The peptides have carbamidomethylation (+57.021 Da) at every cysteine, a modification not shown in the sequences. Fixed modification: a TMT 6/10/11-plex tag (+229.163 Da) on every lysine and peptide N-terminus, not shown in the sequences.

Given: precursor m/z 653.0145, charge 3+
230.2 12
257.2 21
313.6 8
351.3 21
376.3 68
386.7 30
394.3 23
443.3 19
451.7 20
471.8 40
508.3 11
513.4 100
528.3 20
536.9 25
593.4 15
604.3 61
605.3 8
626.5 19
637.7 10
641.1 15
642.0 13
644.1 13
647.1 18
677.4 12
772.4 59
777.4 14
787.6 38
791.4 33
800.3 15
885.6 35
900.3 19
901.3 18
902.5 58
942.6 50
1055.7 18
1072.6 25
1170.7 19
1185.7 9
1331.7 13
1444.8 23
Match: unknown
Precursor neutral mass: 1956.022 Da

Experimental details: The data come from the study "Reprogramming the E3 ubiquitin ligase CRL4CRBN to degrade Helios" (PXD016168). This sample is of Homo sapiens origin. The proteins underwent trypsin digestion. Spectra were recorded on Orbitrap Fusion Lumos using CID fragmentation. Low-resolution MS/MS; allow 0.5 m/z on fragment masses.